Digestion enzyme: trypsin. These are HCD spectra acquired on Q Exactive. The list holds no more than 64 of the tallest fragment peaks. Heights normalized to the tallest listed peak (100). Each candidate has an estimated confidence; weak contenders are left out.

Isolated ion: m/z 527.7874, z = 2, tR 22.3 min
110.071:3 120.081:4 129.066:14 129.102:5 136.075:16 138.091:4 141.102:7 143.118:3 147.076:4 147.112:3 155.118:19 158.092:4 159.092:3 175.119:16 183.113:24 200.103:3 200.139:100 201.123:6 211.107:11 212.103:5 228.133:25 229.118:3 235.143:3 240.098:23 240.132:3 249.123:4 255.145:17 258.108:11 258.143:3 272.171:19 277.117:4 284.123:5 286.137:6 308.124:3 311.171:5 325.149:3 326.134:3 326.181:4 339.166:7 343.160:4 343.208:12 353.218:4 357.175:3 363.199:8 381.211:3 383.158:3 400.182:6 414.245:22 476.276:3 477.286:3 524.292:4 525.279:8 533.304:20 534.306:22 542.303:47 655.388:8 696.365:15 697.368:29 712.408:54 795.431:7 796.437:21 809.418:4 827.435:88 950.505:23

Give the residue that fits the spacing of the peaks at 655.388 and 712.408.
Difference 57.020, in line with glycine (G) (residue mass 57.021).

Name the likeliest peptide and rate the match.
NLDGIQAAPR
Estimated confidence: 99%

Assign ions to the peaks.
158.092 y1-NH3 | 175.119 y1 | 200.103 internal QA | 200.139 a2 | 201.123 internal LD-CO | 211.107 b2-NH3 | 228.133 b2 | 229.118 internal LD | 240.132 internal AAP | 255.145 y2-NH3 | 272.171 y2 | 286.137 internal LDG | 325.149 b3-H2O | 326.134 b3-NH3 | 326.181 y3-NH3 | 343.160 b3 | 343.208 y3 | 383.158 b4-NH3 | 400.182 b4 | 414.245 y4 | 525.279 y5-NH3 | 542.303 y5 | 655.388 y6 | 712.408 y7 | 809.418 y8-H2O | 827.435 y8

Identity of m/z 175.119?
m/z 175.119 is due to y1, that is, the last residue (R), charge 1+.

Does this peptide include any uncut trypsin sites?
No.

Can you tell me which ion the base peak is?
m/z 200.139 is due to a2, that is, the first 2 residues (NL), charge 1+, minus CO.

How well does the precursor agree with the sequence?
Referenced to the computed m/z of 527.7856, the error is +3.4 ppm.